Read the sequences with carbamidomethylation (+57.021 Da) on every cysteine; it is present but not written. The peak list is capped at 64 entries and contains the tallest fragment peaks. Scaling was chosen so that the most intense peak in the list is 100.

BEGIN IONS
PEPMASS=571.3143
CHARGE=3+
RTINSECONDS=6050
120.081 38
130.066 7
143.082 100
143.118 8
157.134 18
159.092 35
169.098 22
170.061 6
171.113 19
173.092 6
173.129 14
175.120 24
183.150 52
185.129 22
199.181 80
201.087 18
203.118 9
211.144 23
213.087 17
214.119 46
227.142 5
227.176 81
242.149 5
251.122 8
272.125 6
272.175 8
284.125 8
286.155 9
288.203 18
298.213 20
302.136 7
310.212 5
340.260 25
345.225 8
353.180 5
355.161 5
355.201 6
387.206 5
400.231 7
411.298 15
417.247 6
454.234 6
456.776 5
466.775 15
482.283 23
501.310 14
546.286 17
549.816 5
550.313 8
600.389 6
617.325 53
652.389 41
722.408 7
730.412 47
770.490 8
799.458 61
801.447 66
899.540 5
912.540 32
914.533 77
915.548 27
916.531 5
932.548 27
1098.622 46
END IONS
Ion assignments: 120.081 imm. F, 143.082 b2, 159.092 imm. W, 175.120 y1, 214.119 b3, 272.125 int AAE, 284.125 int AET-18, 302.136 int AET, 345.225 y3, 387.206 int TVW, 400.231 y7^2+, 456.776 y8^2+, 482.283 y4, 549.816 y9^2+, 652.389 y6, 799.458 y7, 912.540 y8, 1098.622 y9
Suggested sequence: AAAAETVWLFGLHAVR (prob. 99%)
Elemental formula: C80H122N22O20
Monoisotopic mass: 1710.9206 Da
Precursor mass error: +0.3 ppm
Bonds covered: 9 of 15
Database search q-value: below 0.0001
Protein match: RNA methyltransferase, TrmH family, group 3 (Pden_3826, A1B8P8)
Observed mass: 1710.921 Da
Likely also present: LLLALAEELR, charge 2, m/z 570.85; its peaks: 227.176 b2, 288.203 y2, 340.260 b3, 411.298 b4, 417.247 y3, 546.286 y4, 617.325 y5, 730.412 y6, 801.447 y7, 914.533 y8

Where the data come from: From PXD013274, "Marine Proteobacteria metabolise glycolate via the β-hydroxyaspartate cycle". The sample under study is from Paracoccus denitrificans PD1222. Sample details: strain: PD1222; material: cells; time: mid-exponential phase; extract: SDS lysate, tryptic peptides (SP3). Digested with trypsin. The measurements were made on Q Exactive.